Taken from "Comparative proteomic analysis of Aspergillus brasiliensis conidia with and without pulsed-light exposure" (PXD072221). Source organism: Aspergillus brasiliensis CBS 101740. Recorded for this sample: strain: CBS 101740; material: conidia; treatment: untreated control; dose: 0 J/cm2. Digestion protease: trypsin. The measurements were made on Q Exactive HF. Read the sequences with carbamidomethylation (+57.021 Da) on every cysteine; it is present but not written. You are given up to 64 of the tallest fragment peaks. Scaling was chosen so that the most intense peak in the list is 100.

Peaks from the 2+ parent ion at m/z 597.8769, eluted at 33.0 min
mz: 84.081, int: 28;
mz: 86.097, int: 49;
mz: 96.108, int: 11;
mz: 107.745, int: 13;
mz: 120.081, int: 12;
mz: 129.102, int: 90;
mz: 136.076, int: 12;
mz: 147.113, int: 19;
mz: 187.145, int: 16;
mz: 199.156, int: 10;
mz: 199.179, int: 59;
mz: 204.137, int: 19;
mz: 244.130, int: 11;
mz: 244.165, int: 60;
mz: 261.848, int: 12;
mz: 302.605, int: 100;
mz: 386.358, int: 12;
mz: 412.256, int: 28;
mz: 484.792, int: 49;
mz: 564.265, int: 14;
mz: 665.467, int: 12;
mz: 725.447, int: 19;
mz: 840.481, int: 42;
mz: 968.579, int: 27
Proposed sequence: IIKDSLLPAPK [very strong]
Molecular formula: C56H99N13O15
Theoretical neutral mass: 1193.7384 Da
Cleavages seen: 5 of 10
Protein: UTP--glucose-1-phosphate uridylyltransferase (ASPBRDRAFT_59659, A0A1L9U4G0)
Species: Aspergillus brasiliensis
Residues the ladder does not order: D4-L7, P8-A9
Peak labels:
| m/z | ion |
|---|---|
| 129.102 | y1-18 |
| 244.165 | y2 |
| 199.179 | a2 |
| 86.097 | immonium L/I |
| 484.792 | y9^2 |
| 840.481 | y8 |
| 412.256 | y4 |
| 84.081 | immonium K-17 |
| 968.579 | y9 |
| 147.113 | y1 |
| 244.130 | internal KD |